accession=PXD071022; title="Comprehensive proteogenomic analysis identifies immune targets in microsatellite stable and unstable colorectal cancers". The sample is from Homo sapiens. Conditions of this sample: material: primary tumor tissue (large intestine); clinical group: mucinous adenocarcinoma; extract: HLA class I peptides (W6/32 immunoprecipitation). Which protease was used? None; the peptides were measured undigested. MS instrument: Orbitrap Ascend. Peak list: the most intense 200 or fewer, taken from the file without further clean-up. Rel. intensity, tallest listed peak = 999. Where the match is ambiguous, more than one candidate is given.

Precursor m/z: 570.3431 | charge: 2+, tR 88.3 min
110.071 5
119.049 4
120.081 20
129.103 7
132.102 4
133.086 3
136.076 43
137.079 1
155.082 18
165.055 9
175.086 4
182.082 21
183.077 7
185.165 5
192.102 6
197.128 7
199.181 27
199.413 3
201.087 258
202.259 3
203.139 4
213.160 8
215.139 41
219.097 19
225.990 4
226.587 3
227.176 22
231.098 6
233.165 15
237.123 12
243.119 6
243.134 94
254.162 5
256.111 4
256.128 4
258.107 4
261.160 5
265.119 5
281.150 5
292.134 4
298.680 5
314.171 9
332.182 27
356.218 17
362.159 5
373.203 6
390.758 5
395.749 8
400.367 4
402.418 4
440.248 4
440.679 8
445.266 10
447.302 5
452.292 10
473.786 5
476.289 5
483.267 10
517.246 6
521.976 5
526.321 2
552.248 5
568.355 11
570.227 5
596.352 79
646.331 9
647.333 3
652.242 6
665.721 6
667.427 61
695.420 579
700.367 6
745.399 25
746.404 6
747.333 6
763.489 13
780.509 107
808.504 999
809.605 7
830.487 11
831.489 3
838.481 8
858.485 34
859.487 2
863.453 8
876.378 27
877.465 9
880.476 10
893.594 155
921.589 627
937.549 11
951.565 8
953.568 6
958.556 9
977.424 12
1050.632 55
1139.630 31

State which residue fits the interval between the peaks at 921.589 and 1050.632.
The gap equals 129.043 and corresponds to glutamate (E), which has a residue mass of 129.043.

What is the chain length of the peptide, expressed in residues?
Peptide length = 11 residues.

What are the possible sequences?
{"RPGTALVLLEA": 0.99}

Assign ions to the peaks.
219.097 = y2, 332.182 = y3, 445.266 = y4, 254.162 = b2, 483.267 = b5, 596.352 = b6, 298.680 = b6++, 695.420 = b7, 808.504 = b8, 921.589 = b9, 1050.632 = b10, 201.087 = y2-H2O, 314.171 = y3-H2O, 526.321 = y5-H2O, 395.749 = b8-H2O++, 452.292 = b9-H2O++, 568.355 = a6, 667.427 = a7, 780.509 = a8, 893.594 = a9, 155.082 = int PG, 185.165 = int LV-CO, 199.181 = int LL-CO, 213.160 = int LV, 215.139 = int LE-CO, 227.176 = int LL, 243.134 = int LE, 256.128 = int PGT, 356.218 = int LLE, 440.248 = int PGTAL